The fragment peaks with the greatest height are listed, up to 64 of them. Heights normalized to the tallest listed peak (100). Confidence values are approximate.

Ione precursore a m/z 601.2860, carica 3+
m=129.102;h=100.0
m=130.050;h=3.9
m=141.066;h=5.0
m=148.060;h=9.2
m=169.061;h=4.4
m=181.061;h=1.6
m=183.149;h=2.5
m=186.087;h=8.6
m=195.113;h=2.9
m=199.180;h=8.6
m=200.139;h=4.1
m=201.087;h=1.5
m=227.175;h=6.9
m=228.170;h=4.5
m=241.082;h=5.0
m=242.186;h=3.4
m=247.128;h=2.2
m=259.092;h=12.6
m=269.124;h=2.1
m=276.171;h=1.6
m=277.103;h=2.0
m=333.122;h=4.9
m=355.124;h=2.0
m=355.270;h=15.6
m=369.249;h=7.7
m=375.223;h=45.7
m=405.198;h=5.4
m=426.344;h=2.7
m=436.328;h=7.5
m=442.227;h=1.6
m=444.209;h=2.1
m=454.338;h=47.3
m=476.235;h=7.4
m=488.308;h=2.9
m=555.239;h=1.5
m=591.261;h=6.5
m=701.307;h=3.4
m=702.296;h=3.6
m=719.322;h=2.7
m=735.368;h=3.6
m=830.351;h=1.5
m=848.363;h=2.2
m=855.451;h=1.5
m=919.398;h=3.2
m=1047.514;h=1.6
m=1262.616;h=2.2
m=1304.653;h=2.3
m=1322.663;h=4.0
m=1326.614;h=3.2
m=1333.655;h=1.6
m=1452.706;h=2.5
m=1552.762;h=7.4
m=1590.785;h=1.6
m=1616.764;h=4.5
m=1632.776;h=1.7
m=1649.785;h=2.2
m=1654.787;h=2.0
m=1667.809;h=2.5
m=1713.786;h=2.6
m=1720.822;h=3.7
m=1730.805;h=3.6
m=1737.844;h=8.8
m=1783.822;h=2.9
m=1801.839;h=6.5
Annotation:
ion	m/z
y_1 +E	148.060
y_2 +E	277.103
y_3 +K	405.198
y_4 +A	476.235
y_5 +D	591.261
y_6 +Q	719.322
y_7 +E	848.363
y_8 +A	919.398
y_11 +KKF	1322.663
y_12 2+ +F	735.368
y_13 +M[Oxidation]	1616.764
y_14 +N	1730.805
b_2 +AN	186.087
b_3 +M[Oxidation]	333.122
b_7 2+	442.227
b_11	1326.614
b_14 +AKE	1654.787
y_1-H2O	130.050
y_2-H2O	259.092
y_6-H2O	701.307
y_6-NH3	702.296
y_7-H2O	830.351
y_11-H2O	1304.653
y_12-NH3	1452.706
y_13-CH4SO	1552.762
y_14-NH3	1713.786
b_2-NH3	169.061
b_3-CH4SO	269.124
b_11-CH4SO	1262.616
b_12-CH4SO	1333.655
b_14-CH4SO	1590.785
prec	1801.839
internal DAKE	444.209
Possible peptides:
* ANM[Oxidation]FKKFAEQDAKEE (prob. 0.99)
Formula: C78H120N20O27S
Calculated mass: 1800.8353 Da
Mass error: +0.5 ppm
Matched intensity: 31%
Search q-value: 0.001
Protein: Peptidyl-prolyl cis-trans isomerase FKBP5 (FKBP5, Q13451)
Measured neutral mass: 1800.836 Da
Specificity: one end was not made by the enzyme
Order taken from the database: K5-F7

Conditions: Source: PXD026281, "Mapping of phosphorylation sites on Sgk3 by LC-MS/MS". The sample analysed here came from Homo sapiens. Sample conditions: strain: HEK 293T cells (expression host); material: purified recombinant Sgk3 protein; extract: GluC digest. Proteins were subjected to digestion with Glu-C. Data were collected on Q Exactive. The software merged each recognised isotope cluster into one peak at charge 1.